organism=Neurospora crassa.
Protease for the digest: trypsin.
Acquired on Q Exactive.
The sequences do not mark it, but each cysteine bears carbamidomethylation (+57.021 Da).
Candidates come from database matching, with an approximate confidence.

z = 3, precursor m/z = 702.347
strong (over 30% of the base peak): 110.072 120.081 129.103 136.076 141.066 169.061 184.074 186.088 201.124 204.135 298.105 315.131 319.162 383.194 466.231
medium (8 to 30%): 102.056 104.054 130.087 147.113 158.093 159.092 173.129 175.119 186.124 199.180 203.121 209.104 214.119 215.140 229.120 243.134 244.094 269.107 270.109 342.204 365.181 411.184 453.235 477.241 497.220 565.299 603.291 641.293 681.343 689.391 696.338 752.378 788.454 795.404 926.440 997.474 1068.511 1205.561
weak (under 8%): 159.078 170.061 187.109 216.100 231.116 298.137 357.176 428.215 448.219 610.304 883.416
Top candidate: ANELLDIMHAAMVMVFDGK 0.99
Modifications: none
Elemental formula: C92H149N23O27S3
Theoretical neutral mass: 2104.0155 Da
Intensity explained: 73%
Bonds covered: 14 of 18
Taxon: Neurospora crassa
Stretches of unproven order: A1-N2, L5-M8
Peak identities:
147.113 → y1+
204.135 → y2+
319.162 → y3+
466.231 → y4+
565.299 → y5+
696.338 → y6+
795.404 → y7+
926.440 → y8+
997.474 → y9+
1068.511 → y10+
603.291 → y11++
186.088 → b2+
315.131 → b3+
428.215 → b4+
129.103 → y1-H2O+
130.087 → y1-NH3+
186.124 → y2-H2O+
187.109 → y2-NH3+
448.219 → y4-H2O+
169.061 → b2-NH3+
298.105 → b3-NH3+
411.184 → b4-NH3+
752.378 → b7-NH3+
883.416 → b8-NH3+
158.093 → a2+
201.124 → internal-LD-CO
203.121 → internal-MV-CO
209.104 → internal-HA
215.140 → internal-EL-CO
216.100 → internal-NE-CO
229.120 → internal-LD
231.116 → internal-MV
243.134 → internal-EL
244.094 → internal-NE
269.107 → internal-MH
342.204 → internal-LLD
357.176 → internal-NEL
497.220 → internal-DIMH
102.056 → E immonium
104.054 → M immonium
110.072 → H immonium
120.081 → F immonium